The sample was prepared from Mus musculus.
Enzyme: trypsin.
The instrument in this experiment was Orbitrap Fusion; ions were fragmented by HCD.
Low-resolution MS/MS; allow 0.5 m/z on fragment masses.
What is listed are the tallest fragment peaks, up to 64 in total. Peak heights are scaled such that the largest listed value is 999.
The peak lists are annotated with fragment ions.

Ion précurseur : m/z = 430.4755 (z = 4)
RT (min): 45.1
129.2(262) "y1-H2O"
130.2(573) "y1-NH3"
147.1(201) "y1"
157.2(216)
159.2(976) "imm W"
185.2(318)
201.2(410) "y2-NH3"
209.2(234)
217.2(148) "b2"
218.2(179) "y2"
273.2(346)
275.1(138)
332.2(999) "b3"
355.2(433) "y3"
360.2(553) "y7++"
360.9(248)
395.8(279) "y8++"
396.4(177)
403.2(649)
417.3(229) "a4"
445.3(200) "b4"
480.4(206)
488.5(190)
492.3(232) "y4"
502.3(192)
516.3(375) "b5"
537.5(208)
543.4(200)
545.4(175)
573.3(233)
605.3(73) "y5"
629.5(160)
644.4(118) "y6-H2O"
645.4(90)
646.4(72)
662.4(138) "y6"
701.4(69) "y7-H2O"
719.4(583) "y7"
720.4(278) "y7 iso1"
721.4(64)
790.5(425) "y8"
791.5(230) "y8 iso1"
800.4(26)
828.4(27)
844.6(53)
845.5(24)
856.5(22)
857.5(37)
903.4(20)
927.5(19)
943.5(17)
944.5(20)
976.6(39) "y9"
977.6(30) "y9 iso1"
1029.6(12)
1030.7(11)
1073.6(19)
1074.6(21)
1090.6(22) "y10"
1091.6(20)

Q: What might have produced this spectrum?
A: ICDIAINWAGGLHHAK (0.99)

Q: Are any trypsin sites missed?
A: None.